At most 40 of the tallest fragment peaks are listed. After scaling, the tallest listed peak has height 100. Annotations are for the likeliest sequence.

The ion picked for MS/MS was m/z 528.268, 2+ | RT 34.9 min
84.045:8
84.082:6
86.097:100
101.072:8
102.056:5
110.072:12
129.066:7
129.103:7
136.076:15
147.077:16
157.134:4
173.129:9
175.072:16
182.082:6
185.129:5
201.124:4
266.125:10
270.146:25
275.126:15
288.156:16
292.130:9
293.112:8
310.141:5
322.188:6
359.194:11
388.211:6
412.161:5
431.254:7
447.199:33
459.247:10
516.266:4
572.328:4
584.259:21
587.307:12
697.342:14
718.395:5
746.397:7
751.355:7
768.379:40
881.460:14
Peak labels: 182.082 (y1 +Y), 310.141 (y2 +Q), 447.199 (y3 +H), 584.259 (y4 +H), 697.342 (y5 +L), 768.379 (y6 +A), 881.460 (y7 +I), 175.072 (b2 +SS), 288.156 (b3 +I), 359.194 (b4 +A), 746.397 (b7 +LHH), 292.130 (y2-H2O), 293.112 (y2-NH3), 751.355 (y6-NH3), 270.146 (b3-H2O), 147.077 (a2), 157.134 (int(IA-CO)), 173.129 (int(SI-CO)), 185.129 (int(IA)), 201.124 (int(SI)), 266.125 (int(HQ)), 275.126 (int(HH)), 322.188 (int(ALH)), 388.211 (int(LHH)), 459.247 (int(ALHH)), 516.266 (int(LHHQ)), 84.045 (immonium Q-NH3), 86.097 (immonium L/I), 101.072 (immonium Q), 110.072 (immonium H), 136.076 (immonium Y)
Interpretation: SSIALHHQY
Conf.: 99%
Mods: none
Chemical formula: C47H70N14O14
Calculated monoisotopic mass: 1054.5196 Da
Matched intensity: 89%
Cleavages seen: 7 of 8
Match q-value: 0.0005
Measured neutral mass: 1054.521 Da

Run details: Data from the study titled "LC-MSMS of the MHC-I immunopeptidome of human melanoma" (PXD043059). This sample is of Homo sapiens origin. Conditions of this sample: extract: MHC class I immunoprecipitated peptides. Enzyme: none (no digestion step). Mass spectrometer used: orbitrap.